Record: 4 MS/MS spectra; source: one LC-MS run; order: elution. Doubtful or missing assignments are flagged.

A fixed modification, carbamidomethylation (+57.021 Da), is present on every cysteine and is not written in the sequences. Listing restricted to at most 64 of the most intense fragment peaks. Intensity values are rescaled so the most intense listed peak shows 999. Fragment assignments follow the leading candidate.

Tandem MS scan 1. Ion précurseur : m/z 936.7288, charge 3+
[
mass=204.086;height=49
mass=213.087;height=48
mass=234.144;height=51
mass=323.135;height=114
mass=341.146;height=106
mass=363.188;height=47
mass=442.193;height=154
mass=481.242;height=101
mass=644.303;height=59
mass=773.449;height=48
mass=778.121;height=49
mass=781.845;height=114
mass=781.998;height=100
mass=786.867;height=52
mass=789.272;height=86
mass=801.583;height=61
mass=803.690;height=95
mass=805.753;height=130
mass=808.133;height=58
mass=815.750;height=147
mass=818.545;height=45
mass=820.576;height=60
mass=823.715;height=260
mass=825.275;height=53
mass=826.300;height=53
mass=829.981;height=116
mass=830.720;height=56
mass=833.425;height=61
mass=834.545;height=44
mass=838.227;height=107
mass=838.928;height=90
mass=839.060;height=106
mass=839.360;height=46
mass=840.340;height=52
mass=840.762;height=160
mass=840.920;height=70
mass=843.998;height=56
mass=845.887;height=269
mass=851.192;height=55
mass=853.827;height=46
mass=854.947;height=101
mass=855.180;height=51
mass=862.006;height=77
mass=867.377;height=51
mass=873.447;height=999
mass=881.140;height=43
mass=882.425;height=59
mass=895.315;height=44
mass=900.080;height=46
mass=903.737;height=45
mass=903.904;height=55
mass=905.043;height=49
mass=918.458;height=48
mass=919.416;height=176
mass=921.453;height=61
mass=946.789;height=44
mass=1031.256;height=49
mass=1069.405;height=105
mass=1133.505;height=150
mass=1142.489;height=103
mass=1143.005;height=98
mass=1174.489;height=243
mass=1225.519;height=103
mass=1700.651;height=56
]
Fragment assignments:
234.14,y2+ +SK
363.19,y3+ +E
867.38,y7+
1700.65,y14+
1069.41,y18++
1174.49,y20++ +PL
1142.49,y20-CH4SO++
213.09,b2-H2O+
341.15,b3-H2O+
442.19,b4-H2O+
481.24,b9-H2O++
Best match: ETQTPLATHQSEEDEEDEEM[+15.9949]VESK with an M+1 precursor
Confidence in the match: good, 90%

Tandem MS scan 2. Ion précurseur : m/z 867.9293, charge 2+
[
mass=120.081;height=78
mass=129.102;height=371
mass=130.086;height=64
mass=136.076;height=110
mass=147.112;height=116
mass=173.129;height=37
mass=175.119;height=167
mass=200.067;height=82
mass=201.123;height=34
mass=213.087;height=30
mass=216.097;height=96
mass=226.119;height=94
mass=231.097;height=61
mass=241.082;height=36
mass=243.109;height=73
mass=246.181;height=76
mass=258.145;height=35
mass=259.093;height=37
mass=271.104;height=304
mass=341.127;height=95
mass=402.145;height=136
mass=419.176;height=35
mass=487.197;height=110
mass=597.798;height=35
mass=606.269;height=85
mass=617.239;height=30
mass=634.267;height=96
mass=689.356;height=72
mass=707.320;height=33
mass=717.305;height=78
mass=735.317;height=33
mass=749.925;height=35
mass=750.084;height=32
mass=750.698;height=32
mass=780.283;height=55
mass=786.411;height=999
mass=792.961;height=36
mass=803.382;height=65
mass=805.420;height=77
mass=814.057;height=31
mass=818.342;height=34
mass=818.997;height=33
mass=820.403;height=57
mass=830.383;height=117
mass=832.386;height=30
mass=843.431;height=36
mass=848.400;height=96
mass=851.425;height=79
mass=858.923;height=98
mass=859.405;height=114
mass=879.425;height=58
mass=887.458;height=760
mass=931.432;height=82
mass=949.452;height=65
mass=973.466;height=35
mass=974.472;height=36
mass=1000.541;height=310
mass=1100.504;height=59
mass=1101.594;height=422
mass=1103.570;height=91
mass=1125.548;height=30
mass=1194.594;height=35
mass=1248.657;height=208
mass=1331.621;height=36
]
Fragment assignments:
175.12,y1+ +R
689.36,y6+
786.41,y7+ +P
887.46,y8+ +T
1000.54,y9+ +I
1101.59,y10+ +T
1248.66,y11+ +F
487.20,b4+
634.27,b5+ +F
735.32,b6+ +T
848.40,b7+ +I
949.45,b8+ +T
617.24,b5-NH3+
717.31,b6-H2O+
830.38,b7-H2O+
931.43,b8-H2O+
606.27,a5+
707.32,a6+
820.40,a7+
858.92,prec-H2O++
859.41,prec-NH3++
120.08,Imm-F
Best match: CKSQ[-17.0265]FTITPGSEQIR
Confidence in the match: tentative, 40%
Runners-up: KCSQ[-17.0265]FTITPGSEQIR (speculative, 5%); none of these (tentative, 55%)
The peaks leave doubt about the order of one residue pair.

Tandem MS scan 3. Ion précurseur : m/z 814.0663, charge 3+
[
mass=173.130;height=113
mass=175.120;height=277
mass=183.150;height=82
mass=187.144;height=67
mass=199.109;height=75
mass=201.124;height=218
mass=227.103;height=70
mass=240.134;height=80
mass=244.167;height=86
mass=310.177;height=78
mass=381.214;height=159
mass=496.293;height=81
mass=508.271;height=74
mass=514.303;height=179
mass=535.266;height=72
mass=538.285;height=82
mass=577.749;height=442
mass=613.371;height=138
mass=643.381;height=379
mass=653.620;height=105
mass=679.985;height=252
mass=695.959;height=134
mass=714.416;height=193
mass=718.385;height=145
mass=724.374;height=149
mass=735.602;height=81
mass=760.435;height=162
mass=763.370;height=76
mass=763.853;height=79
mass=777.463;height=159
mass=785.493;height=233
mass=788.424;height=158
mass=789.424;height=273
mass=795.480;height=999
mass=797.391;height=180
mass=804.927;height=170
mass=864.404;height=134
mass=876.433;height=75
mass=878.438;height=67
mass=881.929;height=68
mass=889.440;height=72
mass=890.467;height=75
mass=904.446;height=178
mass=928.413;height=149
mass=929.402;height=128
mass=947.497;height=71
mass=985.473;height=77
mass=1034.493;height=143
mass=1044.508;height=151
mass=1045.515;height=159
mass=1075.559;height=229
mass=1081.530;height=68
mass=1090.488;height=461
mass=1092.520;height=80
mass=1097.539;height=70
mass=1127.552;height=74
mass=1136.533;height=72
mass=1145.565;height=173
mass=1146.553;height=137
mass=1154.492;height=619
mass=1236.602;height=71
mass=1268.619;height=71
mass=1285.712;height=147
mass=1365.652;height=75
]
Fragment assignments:
175.12,y1+ +R
508.27,y3+ +FW
928.41,y7+
1154.49,y9+ +PE
577.75,y9++
718.39,b6+
789.42,b7+ +A
890.47,b8+ +T
1075.56,b10+ +QG
538.29,b10++
1285.71,b12+ +PL
864.40,y7-CH4SO+
240.13,b2-NH3+
Best match: KQNAYIATQGPLPETM[+15.9949]GDFWR with an M+1 precursor
Confidence in the match: good, 90%

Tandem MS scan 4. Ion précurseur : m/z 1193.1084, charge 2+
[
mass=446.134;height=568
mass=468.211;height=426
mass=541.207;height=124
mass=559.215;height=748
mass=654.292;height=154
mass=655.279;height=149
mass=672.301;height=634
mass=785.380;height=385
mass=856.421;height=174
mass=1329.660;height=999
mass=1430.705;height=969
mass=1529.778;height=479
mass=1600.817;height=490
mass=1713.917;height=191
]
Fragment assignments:
1329.66,y13+
1430.71,y14+ +T
1529.78,y15+ +V
1600.82,y16+ +A
1713.92,y17+ +L
446.13,b3+ +[+42.0106]-ENC
559.22,b4+ +L
672.30,b5+ +I
785.38,b6+ +L
856.42,b7+ +A
541.21,b4-H2O+
654.29,b5-H2O+
655.28,b5-NH3+
Best match: [+42.0106]-ENCLILAVTPANTDLANSDALK
Confidence in the match: tentative, 40%
Runners-up: none of these (tentative, 60%)

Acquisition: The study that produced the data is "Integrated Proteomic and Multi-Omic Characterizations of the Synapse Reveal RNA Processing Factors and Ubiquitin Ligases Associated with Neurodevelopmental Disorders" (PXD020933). The study covers Homo sapiens and Mus musculus. Recorded for this sample: strain: hiPSC-derived induced neurons; material: induced neurons; time: 3 weeks; extract: postsynaptic density fraction. Enzymatic digestion was performed using trypsin. How were the spectra acquired? On Q Exactive, using HCD.